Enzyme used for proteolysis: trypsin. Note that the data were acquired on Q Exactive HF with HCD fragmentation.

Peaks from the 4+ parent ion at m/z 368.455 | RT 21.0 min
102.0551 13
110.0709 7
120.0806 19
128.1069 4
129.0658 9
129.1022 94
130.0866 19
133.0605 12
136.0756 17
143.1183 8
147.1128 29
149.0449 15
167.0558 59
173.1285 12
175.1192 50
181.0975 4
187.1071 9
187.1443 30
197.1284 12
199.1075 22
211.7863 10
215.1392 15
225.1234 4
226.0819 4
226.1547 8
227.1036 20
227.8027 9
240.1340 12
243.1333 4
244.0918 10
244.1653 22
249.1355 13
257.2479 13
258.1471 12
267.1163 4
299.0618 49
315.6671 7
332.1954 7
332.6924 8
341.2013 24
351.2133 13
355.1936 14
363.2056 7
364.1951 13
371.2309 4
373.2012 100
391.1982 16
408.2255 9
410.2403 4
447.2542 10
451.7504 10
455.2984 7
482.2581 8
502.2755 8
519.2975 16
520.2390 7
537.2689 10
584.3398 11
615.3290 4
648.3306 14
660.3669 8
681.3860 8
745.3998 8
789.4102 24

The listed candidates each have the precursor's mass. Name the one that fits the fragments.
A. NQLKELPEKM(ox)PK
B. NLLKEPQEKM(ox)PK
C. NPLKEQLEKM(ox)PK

A; NQLKELPEKM(ox)PK. b and y ions matched to peaks: 9 for A, 5 for B and 5 for C.

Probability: 99%
Fragment annotation: 373.2012 is y(6)++, 129.1022 is y(1)-H2O, 147.1128 is y(1), 341.2013 is y(6)-CH4SO++, 244.1653 is y(2), 130.0866 is y(1)-NH3, 391.1982 is y(3), 519.2975 is y(4), 355.1936 is b(6)-NH3++, 648.3306 is y(5), 249.1355 is y(6)+++, 102.0551 is imm(E), 364.1951 is prec-NH3++++, 584.3398 is y(5)-CH4SO, 226.1547 is y(2)-H2O, 502.2755 is y(4)-NH3, 745.3998 is y(6), 455.2984 is y(4)-CH4SO, 315.6671 is y(5)-H2O++, 226.0819 is b(2)-NH3, 371.2309 is internal LKE, 410.2403 is y(10)+++